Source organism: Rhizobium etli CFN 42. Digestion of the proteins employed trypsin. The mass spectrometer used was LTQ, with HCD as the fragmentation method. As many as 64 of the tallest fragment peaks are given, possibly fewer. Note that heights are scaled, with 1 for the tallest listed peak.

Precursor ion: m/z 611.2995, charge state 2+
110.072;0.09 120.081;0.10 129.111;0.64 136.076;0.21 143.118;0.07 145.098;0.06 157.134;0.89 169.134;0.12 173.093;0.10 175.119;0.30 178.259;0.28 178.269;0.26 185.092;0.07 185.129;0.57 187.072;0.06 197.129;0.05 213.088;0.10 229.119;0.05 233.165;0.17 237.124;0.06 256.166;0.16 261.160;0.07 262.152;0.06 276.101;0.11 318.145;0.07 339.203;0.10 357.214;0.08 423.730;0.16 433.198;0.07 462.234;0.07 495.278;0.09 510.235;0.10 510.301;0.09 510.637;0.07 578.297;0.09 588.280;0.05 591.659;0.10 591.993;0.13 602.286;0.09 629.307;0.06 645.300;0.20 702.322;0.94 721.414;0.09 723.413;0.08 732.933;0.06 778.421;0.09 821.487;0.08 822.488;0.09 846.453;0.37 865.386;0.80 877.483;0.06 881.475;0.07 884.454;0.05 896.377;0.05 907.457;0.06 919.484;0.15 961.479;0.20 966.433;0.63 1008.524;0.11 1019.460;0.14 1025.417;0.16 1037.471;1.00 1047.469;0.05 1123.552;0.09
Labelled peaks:
mz,ion
175.119,y1 +R
262.152,y2 +S
588.280,y4 +YY
645.300,y5 +G
702.322,y6 +G
865.386,y7 +Y
433.198,y7^2+
966.433,y8 +T
1037.471,y9 +A
185.129,b2 +AI
256.166,b3 +A
357.214,b4 +T
1019.460,y9-H2O
510.235,y9-H2O^2+
339.203,b4-H2O
157.134,a2
145.098,internal-AT-CO
173.093,internal-AT
136.076,Y immonium
Suggested sequence: AIATYGGYYSR
Match probability: 99%
Elemental formula: C56H80N14O17 | Intensity explained: 55% | Cleavages seen: 8 of 10 | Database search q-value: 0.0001 | Protein: Exported protein, TonB-dependent receptor protein (RHE_CH02695, Q2K6S0) | Location: 316-326 | Precursor neutral mass: 1220.584 Da | Order not shown by the fragments: A1-I2